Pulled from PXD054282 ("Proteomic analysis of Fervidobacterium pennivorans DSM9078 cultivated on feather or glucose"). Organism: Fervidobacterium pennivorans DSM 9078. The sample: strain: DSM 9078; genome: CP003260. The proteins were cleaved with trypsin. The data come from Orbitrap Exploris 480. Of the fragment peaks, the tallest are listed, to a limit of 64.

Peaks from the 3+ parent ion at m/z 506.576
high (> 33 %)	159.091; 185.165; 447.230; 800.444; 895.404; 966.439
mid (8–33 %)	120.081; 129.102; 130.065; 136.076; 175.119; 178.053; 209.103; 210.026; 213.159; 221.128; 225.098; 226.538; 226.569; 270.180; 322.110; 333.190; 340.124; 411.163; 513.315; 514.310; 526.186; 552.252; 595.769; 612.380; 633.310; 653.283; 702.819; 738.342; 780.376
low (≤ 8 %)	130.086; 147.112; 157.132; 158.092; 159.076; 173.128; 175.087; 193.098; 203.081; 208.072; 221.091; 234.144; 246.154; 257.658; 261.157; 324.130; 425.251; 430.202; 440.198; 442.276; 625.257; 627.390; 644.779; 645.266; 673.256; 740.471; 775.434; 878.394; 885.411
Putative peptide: LVDSHADFWNSAR - confident, 99%
PTMs: none | Chemical formula: C67H96N20O21 | Calculated monoisotopic mass: 1516.7059 Da | Explained intensity: 61% | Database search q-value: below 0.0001 | Taxon: Fervidobacterium pennivorans | Neutral mass: 1516.706 Da | Termini: one end was not made by the enzyme | Order taken from the database: none
Labelled peaks: 175.119 -> y1 | 246.154 -> y2 | 333.190 -> y3 | 447.230 -> y4 | 633.310 -> y5 | 780.376 -> y6 | 895.404 -> y7 | 966.439 -> y8 | 552.252 -> y9 2+ | 595.769 -> y10 2+ | 653.283 -> y11 2+ | 702.819 -> y12 2+ | 213.159 -> b2 | 738.342 -> b7 | 885.411 -> b8 | 158.092 -> y1-NH3 | 430.202 -> y4-NH3 | 185.165 -> a2 | 159.076 -> int(SA) | 209.103 -> int(HA) | 225.098 -> int(SH) | 324.130 -> int(HAD) | 340.124 -> int(DSH) | 411.163 -> int(DSHA) | 120.081 -> immonium F | 159.091 -> immonium W